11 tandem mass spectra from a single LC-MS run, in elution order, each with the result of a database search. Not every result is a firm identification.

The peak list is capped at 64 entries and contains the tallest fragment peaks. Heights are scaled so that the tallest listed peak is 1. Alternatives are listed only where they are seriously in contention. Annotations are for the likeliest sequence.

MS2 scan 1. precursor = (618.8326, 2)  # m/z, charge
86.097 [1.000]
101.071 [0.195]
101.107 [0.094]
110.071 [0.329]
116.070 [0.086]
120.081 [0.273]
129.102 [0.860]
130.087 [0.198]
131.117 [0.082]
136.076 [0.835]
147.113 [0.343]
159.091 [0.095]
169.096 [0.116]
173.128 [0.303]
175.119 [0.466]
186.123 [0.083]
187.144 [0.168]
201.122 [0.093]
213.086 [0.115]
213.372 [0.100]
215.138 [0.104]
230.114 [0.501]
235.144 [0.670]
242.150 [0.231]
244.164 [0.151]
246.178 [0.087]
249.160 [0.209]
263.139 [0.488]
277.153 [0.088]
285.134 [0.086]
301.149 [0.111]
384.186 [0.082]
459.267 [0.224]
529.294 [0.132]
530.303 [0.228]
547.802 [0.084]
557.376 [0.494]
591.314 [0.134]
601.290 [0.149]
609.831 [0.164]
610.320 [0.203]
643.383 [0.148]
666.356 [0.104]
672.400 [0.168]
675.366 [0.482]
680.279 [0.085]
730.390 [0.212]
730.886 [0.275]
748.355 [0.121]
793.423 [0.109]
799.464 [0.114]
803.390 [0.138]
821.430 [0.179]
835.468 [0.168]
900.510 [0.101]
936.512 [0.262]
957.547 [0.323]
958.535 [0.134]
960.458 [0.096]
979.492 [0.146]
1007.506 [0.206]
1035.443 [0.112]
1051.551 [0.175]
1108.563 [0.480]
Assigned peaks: 86.10 is Imm-L/I; 101.11 is a1; 136.08 is Imm-Y; 169.10 is b2-NH3; 175.12 is y1; 186.12 is b2; 301.15 is b3; 384.19 is b4-H2O; 557.38 is y5; 609.83 is p-H2O^2; 610.32 is p-NH3^2; 672.40 is y6; 680.28 is b6; 835.47 is y7; 936.51 is y8; 1051.55 is y9; 1108.56 is y10
Likeliest peptide: KGDTYN(+0.98)GVLLR
Probability correct: 99%
Matched intensity: 34%

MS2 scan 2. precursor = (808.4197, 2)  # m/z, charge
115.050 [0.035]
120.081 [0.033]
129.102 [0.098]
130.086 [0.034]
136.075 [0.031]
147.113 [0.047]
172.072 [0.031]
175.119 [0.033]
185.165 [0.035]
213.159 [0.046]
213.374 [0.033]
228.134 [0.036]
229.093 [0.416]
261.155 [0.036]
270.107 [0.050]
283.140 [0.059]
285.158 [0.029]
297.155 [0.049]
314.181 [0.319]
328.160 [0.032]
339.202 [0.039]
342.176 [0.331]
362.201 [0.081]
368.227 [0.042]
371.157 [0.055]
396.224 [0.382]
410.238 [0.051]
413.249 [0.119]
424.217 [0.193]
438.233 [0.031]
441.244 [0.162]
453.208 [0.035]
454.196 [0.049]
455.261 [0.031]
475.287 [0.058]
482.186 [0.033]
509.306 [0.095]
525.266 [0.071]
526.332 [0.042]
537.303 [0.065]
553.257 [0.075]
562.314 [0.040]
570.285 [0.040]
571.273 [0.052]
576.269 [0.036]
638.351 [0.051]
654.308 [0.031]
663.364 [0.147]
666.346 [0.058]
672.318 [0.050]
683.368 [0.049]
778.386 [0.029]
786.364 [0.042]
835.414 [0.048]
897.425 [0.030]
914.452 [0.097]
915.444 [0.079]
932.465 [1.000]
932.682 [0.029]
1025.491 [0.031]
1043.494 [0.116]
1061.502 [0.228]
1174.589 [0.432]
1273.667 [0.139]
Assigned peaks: 115.05 is b2; 129.10 is y1-H2O; 130.09 is y1-NH3; 147.11 is y1; 172.07 is int GN; 185.17 is int LV-CO; 213.16 is int LV; 228.13 is int NL; 229.09 is b3; 261.16 is y2; 270.11 is int PGD; 314.18 is a4; 342.18 is b4; 362.20 is y3; 371.16 is int PGDT; 413.25 is a5; 424.22 is b5-NH3; 441.24 is b5; 475.29 is y4; 537.30 is b6-NH3; 562.31 is y5; 571.27 is int PGDTSL; 663.36 is y6; 666.35 is b7-NH3; 683.37 is b7; 778.39 is y7; 835.41 is y8; 914.45 is y9-H2O; 915.44 is y9-NH3; 932.47 is y9; 1043.49 is y10-H2O; 1061.50 is y10; 1174.59 is y11; 1273.67 is y12
Likeliest peptide: GGNLVLEPGDTSLTNK at M+1
Probability correct: 99%
Matched intensity: 75%

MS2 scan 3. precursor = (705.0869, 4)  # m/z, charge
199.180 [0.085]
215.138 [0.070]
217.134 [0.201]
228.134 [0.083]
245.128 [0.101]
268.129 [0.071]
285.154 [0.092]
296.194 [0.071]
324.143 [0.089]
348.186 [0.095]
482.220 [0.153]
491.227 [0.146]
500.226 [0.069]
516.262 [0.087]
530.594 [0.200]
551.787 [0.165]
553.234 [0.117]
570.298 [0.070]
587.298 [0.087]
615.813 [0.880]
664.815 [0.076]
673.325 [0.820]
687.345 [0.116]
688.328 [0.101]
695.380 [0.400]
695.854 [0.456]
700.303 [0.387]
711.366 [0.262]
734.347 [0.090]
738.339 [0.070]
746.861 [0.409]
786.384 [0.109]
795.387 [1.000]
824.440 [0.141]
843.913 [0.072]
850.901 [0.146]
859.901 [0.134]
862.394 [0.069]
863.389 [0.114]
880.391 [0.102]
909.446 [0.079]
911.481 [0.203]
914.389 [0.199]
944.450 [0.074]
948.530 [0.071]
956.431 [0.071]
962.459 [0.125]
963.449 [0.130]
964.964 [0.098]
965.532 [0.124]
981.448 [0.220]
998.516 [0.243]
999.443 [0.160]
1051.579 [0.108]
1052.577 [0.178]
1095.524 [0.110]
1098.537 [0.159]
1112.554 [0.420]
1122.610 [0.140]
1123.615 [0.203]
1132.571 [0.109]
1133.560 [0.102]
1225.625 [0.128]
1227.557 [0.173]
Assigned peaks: 217.13 is int FP-CO; 245.13 is int FP; 491.23 is b9-H2O^2; 500.23 is b9^2; 516.26 is y10^2; 530.59 is y16^3; 551.79 is y11^2; 553.23 is b5; 587.30 is y12^2; 615.81 is y13^2; 664.82 is y14-NH3^2; 673.33 is y14^2; 700.30 is b6; 738.34 is y15-NH3^2; 746.86 is y15^2; 786.38 is y16-H2O^2; 795.39 is y16^2; 850.90 is y17-H2O^2; 859.90 is y17^2; 880.39 is b8-H2O; 909.45 is y18^2; 963.45 is b19-H2O^2; 981.45 is b9-H2O; 999.44 is b9; 1098.54 is b10; 1132.57 is y22^2; 1227.56 is b11
Likeliest peptide: AETHNFPTTVEPFN(+0.98)GAATGAGGEIRDR at M+1
Probability correct: 90%
Matched intensity: 54%

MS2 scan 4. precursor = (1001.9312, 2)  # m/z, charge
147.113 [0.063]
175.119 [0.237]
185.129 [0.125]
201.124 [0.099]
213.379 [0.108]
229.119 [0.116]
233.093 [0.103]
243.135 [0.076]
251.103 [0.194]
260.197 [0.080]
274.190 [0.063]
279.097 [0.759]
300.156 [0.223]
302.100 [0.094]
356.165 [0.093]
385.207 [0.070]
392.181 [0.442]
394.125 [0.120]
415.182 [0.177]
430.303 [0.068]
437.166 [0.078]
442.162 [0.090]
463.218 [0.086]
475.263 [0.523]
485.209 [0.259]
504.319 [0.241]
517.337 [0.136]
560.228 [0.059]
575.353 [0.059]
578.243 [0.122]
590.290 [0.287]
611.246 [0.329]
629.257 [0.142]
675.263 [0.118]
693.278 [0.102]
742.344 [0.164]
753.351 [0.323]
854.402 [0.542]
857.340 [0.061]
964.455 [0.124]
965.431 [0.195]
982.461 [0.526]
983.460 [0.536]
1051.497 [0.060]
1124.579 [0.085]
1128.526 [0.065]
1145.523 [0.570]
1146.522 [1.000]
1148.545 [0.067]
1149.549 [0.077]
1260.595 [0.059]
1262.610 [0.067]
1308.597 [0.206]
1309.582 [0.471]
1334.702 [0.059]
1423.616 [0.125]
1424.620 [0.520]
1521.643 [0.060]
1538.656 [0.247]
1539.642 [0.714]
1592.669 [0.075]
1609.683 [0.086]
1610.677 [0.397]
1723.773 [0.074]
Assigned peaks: 175.12 is y1; 185.13 is int LA; 201.12 is int DL-CO; 229.12 is int DL; 251.10 is a2; 274.19 is y2; 279.10 is b2; 300.16 is int DLA; 302.10 is int ADD; 392.18 is b3; 394.13 is int DDY; 415.18 is int DLAD; 442.16 is int DYY; 463.22 is b4; 475.26 is y4; 560.23 is b5-H2O; 578.24 is b5; 590.29 is y5; 675.26 is b6-H2O; 693.28 is b6; 753.35 is y6; 854.40 is y7; 964.46 is y8-H2O; 965.43 is y8-NH3; 982.46 is y8; 983.46 is y8 iso1; 1145.52 is y9; 1146.52 is y9 iso1; 1308.60 is y10; 1423.62 is y11; 1424.62 is y11 iso1; 1538.66 is y12; 1592.67 is y13-NH3; 1609.68 is y13; 1610.68 is y13 iso1
Likeliest peptide: YDLADDYYQTYDSNVR at M+2
Probability correct: 99%
Matched intensity: 70%

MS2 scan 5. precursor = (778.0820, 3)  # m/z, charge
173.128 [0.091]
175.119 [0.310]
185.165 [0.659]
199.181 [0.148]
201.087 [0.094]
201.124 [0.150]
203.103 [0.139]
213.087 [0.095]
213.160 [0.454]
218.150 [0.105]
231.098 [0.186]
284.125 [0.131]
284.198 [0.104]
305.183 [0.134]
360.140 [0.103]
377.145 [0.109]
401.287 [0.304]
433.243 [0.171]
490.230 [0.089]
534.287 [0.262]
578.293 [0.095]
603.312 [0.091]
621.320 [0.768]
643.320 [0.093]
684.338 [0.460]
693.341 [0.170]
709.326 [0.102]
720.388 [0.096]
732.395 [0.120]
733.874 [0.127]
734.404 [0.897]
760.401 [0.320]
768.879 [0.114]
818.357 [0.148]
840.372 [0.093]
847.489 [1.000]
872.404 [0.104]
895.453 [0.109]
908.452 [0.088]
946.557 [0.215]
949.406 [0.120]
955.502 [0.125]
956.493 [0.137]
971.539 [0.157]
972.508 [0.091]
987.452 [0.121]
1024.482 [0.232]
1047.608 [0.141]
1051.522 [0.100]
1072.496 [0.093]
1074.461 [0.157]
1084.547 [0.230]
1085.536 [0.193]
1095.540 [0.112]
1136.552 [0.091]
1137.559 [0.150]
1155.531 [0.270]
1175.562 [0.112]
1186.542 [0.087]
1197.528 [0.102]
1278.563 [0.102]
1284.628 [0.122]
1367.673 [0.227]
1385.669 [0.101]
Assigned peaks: 185.17 is a2; 201.09 is int EA; 201.12 is y2-NH3; 203.10 is int ET-CO; 213.09 is int ET-H2O; 213.16 is b2; 218.15 is y2; 231.10 is int ET; 284.20 is b3; 305.18 is y3; 433.24 is y5; 534.29 is y6; 578.29 is b11^2; 603.31 is y7-H2O; 621.32 is y7; 684.34 is b13-H2O^2; 693.34 is b13^2; 733.87 is b14-H2O^2; 734.40 is y8; 847.49 is y9; 946.56 is y10; 955.50 is b9; 1047.61 is y11; 1051.52 is y21-NH3^2; 1084.55 is b10; 1137.56 is b11-H2O; 1284.63 is b12; 1367.67 is b13-H2O; 1385.67 is b13
Likeliest peptide: VIADGEKEIEAETVIISTGASAK at M+1
Probability correct: 99%
Matched intensity: 61%

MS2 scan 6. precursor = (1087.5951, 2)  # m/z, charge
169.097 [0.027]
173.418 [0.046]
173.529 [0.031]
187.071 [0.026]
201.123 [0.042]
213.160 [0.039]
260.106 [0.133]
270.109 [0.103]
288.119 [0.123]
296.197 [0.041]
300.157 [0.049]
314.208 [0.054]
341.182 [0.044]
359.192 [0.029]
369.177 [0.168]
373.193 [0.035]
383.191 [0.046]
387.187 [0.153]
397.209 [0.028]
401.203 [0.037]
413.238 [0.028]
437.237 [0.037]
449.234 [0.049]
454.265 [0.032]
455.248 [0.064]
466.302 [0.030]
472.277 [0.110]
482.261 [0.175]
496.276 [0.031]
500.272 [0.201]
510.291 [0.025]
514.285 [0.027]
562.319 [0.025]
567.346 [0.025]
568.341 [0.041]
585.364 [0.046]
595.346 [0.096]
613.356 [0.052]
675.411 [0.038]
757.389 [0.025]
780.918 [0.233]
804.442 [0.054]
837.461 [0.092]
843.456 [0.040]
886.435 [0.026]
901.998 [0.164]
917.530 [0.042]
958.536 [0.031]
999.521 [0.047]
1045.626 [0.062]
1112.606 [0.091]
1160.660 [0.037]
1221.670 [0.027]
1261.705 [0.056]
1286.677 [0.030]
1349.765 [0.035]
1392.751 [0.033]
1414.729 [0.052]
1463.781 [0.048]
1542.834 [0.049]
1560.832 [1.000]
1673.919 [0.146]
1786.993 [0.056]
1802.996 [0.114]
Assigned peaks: 169.10 is int PA; 187.07 is b2; 201.12 is y2-NH3; 213.16 is int VL; 270.11 is b3-H2O; 288.12 is b3; 296.20 is int TVL-H2O; 314.21 is int TVL; 359.19 is a4; 369.18 is b4-H2O; 387.19 is b4; 449.23 is y5; 472.28 is a5; 482.26 is b5-H2O; 500.27 is b5; 562.32 is y6; 585.36 is a6; 595.35 is b6-H2O; 613.36 is b6; 675.41 is y7; 780.92 is y15^2; 804.44 is y8; 837.46 is y16^2; 917.53 is y9; 1045.63 is y10; 1160.66 is y11; 1261.71 is y12; 1392.75 is y13; 1463.78 is y14; 1542.83 is y15-H2O; 1560.83 is y15; 1673.92 is y16; 1786.99 is y17
Likeliest peptide: GETVLLPAMTDKIELLSSGAK at M+1
Probability correct: 99%
Matched intensity: 70%

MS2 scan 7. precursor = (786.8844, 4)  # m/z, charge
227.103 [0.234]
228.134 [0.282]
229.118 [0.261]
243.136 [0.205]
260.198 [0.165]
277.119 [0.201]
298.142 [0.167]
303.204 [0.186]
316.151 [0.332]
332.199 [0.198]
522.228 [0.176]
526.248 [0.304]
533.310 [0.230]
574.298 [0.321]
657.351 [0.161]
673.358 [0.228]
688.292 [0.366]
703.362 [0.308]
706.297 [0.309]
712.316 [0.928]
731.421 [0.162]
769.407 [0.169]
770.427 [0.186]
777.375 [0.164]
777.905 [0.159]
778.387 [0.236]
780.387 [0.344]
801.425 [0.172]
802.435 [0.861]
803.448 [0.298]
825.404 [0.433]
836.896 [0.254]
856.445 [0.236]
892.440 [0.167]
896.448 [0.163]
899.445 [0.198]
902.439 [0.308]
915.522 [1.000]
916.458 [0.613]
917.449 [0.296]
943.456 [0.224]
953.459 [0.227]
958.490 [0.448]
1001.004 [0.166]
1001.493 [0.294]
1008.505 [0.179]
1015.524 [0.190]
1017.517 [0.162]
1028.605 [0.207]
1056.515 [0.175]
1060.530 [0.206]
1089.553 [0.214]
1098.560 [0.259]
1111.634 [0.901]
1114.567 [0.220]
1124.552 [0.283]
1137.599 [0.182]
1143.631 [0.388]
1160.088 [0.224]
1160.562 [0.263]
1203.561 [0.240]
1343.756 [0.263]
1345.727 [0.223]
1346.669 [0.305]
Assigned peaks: none
Likeliest peptide: no confident match

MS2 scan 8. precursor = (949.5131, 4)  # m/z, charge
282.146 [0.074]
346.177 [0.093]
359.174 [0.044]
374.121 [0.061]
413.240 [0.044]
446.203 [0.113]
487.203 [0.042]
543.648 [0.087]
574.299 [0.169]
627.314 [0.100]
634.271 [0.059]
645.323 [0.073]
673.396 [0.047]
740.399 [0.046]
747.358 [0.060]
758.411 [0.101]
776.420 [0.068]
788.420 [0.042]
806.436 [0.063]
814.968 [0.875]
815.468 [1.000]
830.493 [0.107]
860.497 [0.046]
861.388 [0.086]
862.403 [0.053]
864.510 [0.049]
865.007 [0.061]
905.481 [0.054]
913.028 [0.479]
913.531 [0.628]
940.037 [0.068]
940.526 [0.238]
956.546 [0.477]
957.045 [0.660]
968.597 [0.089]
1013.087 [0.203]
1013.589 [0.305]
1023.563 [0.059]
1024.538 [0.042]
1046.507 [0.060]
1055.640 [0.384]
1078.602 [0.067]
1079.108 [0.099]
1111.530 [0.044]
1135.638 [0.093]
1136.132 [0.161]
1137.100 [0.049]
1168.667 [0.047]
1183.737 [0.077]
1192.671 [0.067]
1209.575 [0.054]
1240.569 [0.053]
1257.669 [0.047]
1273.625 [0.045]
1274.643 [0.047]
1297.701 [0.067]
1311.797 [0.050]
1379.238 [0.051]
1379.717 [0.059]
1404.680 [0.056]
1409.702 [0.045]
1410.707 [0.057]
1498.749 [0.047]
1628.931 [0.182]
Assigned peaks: 346.18 is b3-H2O; 359.17 is int LNM; 374.12 is int DEE; 413.24 is int PTTI; 446.20 is int PGYQ; 487.20 is int LDEE; 543.65 is y14^3; 574.30 is int PGYQK; 645.32 is b6-H2O; 673.40 is int PTTIFL; 758.41 is b7-H2O; 776.42 is b7; 814.97 is y14^2; 815.47 is y14^2 iso1; 830.49 is y7; 864.51 is y15^2; 865.01 is y15^2 iso1; 905.48 is b8-H2O; 913.03 is y16^2; 913.53 is y16^2 iso1; 956.55 is y17^2; 957.05 is y17^2 iso1; 1013.09 is y18^2; 1013.59 is y18^2 iso1; 1055.64 is y9; 1078.60 is y19^2; 1079.11 is y19^2 iso1; 1135.64 is y20^2; 1136.13 is y20^2 iso1; 1183.74 is y10; 1311.80 is y11; 1409.70 is b12; 1410.71 is b12 iso1; 1628.93 is y14
Likeliest peptide: LSYPTTIFLDEELNMLSPVPGYQKPKPFLNIAR at M+3
Probability correct: 45%
Lower-ranked matches: LSYPTTIFLDEELN(+0.98)MLSPVPGYQKPKPFLNIAR at M+2 - 45%

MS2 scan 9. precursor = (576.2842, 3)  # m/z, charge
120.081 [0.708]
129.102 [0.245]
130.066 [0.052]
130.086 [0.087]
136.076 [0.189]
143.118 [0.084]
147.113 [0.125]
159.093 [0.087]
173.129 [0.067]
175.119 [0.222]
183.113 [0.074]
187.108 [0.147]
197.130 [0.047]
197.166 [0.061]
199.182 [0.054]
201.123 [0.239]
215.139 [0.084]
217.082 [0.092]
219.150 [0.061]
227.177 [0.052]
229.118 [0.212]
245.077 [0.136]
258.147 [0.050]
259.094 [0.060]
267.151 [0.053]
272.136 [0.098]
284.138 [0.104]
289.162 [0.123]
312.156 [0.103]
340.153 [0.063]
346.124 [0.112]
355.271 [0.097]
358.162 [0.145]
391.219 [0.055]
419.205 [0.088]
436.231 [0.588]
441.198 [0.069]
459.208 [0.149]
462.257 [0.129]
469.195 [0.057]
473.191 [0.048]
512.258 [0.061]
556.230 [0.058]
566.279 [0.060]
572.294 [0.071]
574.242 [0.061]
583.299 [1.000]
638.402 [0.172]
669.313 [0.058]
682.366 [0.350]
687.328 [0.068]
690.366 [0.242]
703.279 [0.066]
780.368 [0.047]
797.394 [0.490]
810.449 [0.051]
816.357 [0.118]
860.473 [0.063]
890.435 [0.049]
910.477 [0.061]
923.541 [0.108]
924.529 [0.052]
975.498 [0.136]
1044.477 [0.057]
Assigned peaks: 120.08 is Imm-F; 173.13 is a2; 175.12 is y1; 183.11 is b2-H2O; 201.12 is b2; 217.08 is int SE; 229.12 is int LD; 245.08 is int DE; 259.09 is int EE; 272.14 is y2-NH3; 289.16 is y2; 312.16 is b3-H2O; 340.15 is int ELD-H2O; 346.12 is int SEE; 358.16 is int ELD; 419.21 is y3-NH3; 436.23 is y3; 441.20 is b4-H2O; 459.21 is b4; 473.19 is int DELD; 572.29 is b5; 583.30 is y4; 669.31 is b6-H2O; 682.37 is y5; 780.37 is y6-NH3; 797.39 is y6; 816.36 is b7; 910.48 is y7; 1044.48 is b9
Likeliest peptide: LSEELDELDVFFNR at M+1
Probability correct: 99%
Matched intensity: 64%

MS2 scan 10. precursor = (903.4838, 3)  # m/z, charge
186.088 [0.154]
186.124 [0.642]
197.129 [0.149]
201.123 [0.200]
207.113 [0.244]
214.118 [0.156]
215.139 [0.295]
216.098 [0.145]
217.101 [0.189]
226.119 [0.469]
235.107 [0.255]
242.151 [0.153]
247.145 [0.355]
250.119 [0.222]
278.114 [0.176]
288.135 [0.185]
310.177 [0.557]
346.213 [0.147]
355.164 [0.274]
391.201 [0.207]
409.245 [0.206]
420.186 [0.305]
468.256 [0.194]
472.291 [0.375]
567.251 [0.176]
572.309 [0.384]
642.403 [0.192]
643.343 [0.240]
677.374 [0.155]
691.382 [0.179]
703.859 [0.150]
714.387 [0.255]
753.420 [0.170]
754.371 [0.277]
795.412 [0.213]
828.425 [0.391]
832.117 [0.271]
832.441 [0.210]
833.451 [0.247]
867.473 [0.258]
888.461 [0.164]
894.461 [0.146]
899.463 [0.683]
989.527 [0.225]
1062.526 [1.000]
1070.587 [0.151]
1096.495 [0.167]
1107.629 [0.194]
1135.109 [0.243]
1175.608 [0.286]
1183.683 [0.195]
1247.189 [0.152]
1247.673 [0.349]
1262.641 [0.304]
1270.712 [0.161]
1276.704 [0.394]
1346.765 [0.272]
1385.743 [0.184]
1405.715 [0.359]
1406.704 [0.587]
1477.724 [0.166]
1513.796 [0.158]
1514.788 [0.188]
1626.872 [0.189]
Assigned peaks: 186.12 is a2; 214.12 is b2; 310.18 is y2; 753.42 is y6; 832.12 is y21^3; 1070.59 is y18^2; 1107.63 is y9; 1135.11 is y19^2; 1247.67 is y21^2; 1270.71 is y10; 1385.74 is y11; 1513.80 is y12; 1514.79 is y12 iso1; 1626.87 is y13
Likeliest peptide: NVPQELSAQ(+0.98)ILQDYLQIKDSIYK at M+1
Probability correct: 70%
Lower-ranked matches: NVPQELSAQILQDYLQIKDSIYK at M+2 - 15%; NVPQELSAQILQ(+0.98)DYLQIKDSIYK at M+1 - 5%

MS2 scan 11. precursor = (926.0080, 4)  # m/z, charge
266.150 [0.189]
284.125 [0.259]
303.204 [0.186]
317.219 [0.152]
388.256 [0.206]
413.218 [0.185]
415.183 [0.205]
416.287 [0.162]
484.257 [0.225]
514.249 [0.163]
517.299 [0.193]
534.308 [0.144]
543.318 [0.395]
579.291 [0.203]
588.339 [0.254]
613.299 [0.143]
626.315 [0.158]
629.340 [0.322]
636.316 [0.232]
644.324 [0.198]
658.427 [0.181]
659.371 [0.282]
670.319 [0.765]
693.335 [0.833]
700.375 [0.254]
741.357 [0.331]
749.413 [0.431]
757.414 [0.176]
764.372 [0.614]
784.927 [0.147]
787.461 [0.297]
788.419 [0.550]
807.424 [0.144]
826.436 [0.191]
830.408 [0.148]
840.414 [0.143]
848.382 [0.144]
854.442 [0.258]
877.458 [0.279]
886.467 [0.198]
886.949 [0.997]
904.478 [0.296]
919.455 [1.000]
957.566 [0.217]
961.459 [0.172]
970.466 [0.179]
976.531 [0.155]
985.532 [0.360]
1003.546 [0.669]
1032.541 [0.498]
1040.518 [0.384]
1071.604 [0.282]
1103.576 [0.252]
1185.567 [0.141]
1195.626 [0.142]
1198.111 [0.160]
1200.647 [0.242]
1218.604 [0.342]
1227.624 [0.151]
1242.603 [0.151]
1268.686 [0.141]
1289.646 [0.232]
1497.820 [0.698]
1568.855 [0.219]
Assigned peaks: 284.13 is int PAD; 303.20 is y3; 416.29 is y4; 543.32 is b5; 749.41 is y14^2; 784.93 is y15^2; 787.46 is y7; 826.44 is b8; 830.41 is b16-H2O^2; 886.95 is b17-H2O^2; 957.57 is y9; 1071.60 is y10; 1200.65 is y11; 1227.62 is b12; 1497.82 is y14; 1568.86 is y15
Likeliest peptide: DKVSLPADVSSQYISSLLLIAPSLENGLELELVGK at M+3
Probability correct: 85%
Matched intensity: 27%

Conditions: The sample was sourced from Maribacter sp. MAR_2009_72. Sample details: strain: MAR_2009_72 (DSM 29384); material: cells; medium: HaHa_100V with 0.3 g/L casamino acids; treatment: galactose; dose: 2 g/L; time: harvest at OD600 0.25. The peptides come from proteins digested with trypsin. Fragmentation by HCD; spectra measured on Q Exactive HF.